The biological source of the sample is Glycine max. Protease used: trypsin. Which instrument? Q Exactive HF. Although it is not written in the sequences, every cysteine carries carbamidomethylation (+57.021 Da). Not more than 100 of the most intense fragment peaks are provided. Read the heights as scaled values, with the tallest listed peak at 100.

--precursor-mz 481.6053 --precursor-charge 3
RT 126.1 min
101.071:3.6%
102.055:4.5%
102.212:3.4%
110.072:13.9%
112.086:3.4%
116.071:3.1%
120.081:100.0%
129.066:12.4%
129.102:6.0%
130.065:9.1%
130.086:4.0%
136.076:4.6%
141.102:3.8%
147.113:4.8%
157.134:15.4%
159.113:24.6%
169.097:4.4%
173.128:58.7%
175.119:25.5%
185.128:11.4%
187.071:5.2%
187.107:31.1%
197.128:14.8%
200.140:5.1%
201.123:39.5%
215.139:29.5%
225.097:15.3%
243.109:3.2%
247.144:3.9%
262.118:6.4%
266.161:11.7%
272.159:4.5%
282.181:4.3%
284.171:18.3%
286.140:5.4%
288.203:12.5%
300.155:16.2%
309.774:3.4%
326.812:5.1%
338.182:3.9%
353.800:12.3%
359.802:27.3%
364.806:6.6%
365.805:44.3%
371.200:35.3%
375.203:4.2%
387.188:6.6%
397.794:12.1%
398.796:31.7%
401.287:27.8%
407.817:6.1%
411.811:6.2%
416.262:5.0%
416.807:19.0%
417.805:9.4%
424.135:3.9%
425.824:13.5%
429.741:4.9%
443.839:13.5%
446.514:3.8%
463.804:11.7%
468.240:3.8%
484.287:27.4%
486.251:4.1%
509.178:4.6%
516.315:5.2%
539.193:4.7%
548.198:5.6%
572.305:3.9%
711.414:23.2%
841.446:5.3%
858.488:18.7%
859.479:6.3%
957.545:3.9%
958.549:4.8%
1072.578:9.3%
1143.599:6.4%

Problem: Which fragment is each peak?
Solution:
  147.113 y1 +K
  284.171 y2 +H
  371.200 y3 +S
  484.287 y4 +I
  711.414 y6 +NI
  858.488 y7 +F
  429.741 y7(2+)
  957.545 y8 +V
  1072.578 y9 +D
  1143.599 y10 +A
  572.305 y10(2+)
  187.107 b2 +VS
  486.251 b5 +LAD
  129.102 y1-H2O
  130.086 y1-NH3
  266.161 y2-H2O
  841.446 y7-NH3
  169.097 b2-H2O
  282.181 b3-H2O
  468.240 b5-H2O
  159.113 a2
  272.159 internal SLA
  286.140 internal ADV
  300.155 internal LAD
  338.182 internal ISH
  375.203 internal FNI
  387.188 internal SLAD
  110.072 imm(H)
  120.081 imm(F)
  958.549 y8 isotope

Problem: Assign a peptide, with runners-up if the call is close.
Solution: VSLADVFNIISHK (very strong, 99%)

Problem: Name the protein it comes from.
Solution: starch synthase (LOC100776823, K7K1B5), residues 160 to 172.